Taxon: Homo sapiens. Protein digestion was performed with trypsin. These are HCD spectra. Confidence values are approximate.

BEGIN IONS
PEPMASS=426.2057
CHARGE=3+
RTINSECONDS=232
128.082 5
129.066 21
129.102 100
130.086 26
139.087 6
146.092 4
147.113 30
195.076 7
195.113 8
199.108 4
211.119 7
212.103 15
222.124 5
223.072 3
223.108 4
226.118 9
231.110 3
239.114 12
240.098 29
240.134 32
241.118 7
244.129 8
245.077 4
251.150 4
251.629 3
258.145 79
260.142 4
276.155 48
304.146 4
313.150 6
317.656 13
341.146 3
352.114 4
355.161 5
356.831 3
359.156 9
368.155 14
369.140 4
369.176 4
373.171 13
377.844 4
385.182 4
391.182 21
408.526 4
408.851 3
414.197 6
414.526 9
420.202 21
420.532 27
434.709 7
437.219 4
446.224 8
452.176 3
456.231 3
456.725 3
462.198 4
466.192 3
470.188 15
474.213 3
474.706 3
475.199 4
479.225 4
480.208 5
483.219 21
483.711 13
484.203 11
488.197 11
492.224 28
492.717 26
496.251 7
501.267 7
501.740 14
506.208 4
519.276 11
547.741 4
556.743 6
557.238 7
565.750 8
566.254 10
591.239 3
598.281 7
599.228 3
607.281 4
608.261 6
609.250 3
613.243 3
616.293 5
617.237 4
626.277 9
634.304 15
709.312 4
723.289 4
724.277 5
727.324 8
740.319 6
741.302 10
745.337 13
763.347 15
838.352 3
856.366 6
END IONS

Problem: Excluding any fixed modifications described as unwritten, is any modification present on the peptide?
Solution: Negative.

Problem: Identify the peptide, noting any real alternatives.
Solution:
- QQEKEDKDEK: 99%

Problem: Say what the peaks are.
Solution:
y1-H2O+: 129.102
y1-NH3+: 130.086
y1+: 147.113
b2-H2O+: 239.114
b2-NH3+: 240.098
int DK: 244.129
int ED: 245.077
y4-NH3++: 251.629
y2-H2O+: 258.145
y4++: 260.142
y2+: 276.155
b5-H2O++: 313.150
y5++: 317.656
int DKD: 359.156
b3-H2O+: 368.155
b3-NH3+: 369.140
y3-H2O+: 373.171
y3+: 391.182
prec-H2O+++: 420.202
prec-NH3+++: 420.532
b7-H2O++: 434.709
y7-H2O++: 437.219
y7++: 446.224
int EDKD: 488.197
b8-H2O++: 492.224
b8-NH3++: 492.717
b4-H2O+: 496.251
y4-H2O+: 501.267
y8-H2O++: 501.740
y4+: 519.276
b9-H2O++: 556.743
b9-NH3++: 557.238
b9++: 565.750
b9++ isotope: 566.254
y5-H2O+: 616.293
b5-NH3+: 626.277
y5+: 634.304
b6-H2O+: 740.319
b6-NH3+: 741.302
y6-H2O+: 745.337
y6+: 763.347

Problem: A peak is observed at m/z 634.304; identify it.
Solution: m/z 634.304 is identified as y5+, representing the last 5 residues (DKDEK), charge 1+.

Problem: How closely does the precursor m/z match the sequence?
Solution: That is an error of +0.8 ppm, since the calculated m/z is 426.2054.

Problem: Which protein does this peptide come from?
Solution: Proteasome activator complex subunit 1 (PSME1, Q06323), residues 80 to 89.

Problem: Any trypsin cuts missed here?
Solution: Missed cleavages: 2; C-terminal to K4 and K7.